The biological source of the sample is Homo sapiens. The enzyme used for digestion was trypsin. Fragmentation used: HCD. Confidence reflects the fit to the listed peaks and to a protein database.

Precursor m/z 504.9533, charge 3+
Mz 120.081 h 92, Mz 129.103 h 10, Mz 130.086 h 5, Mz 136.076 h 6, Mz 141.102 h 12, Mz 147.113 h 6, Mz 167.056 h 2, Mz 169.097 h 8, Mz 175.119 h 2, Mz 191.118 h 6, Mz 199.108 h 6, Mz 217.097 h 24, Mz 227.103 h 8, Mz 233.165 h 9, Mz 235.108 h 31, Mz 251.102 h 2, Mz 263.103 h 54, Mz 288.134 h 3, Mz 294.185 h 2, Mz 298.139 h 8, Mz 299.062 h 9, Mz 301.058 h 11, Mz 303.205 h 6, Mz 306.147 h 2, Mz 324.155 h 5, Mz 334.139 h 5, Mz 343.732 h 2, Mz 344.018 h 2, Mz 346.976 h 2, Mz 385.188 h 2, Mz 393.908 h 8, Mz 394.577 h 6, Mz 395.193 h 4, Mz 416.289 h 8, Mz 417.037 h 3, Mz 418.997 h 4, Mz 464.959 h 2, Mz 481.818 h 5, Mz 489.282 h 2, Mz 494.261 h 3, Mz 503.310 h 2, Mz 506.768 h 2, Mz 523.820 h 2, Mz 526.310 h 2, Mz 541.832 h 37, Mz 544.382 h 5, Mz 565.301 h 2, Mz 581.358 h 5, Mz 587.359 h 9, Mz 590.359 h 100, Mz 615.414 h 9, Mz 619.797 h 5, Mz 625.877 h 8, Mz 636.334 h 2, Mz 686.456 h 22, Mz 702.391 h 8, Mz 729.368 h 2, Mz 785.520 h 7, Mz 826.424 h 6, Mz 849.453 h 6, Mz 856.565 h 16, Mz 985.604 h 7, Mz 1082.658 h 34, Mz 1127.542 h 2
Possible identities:
  FDAPPEAVAAKLGVK, 99%
Precursor error: +2.2 ppm
Share of listed intensity explained: 78%
Bond coverage: 12 of 14
From protein: Secretoglobin family 1D member 2 (SCGB1D2, O95969)
Protein's organism: Homo sapiens
Marked peaks: 120.081 imm(F) | 129.103 y1-H2O | 130.086 y1-NH3 | 141.102 internal-AP-CO | 147.113 y1 | 169.097 internal-AP | 199.108 internal-PE-CO | 227.103 internal-PE | 235.108 a2 | 263.103 b2 | 298.139 internal-PEA | 303.205 y3 | 306.147 a3 | 324.155 internal-PPE | 334.139 b3 | 343.732 y7²⁺ | 393.908 y12³⁺ | 395.193 internal-APPE | 416.289 y4 | 494.261 internal-PPEAV | 541.832 y11²⁺ | 544.382 y5 | 565.301 internal-PPEAVA | 581.358 y12-H2O²⁺ | 590.359 y12²⁺ | 615.414 y6 | 625.877 y13²⁺ | 686.456 y7 | 785.520 y8 | 856.565 y9 | 985.604 y10 | 1082.658 y11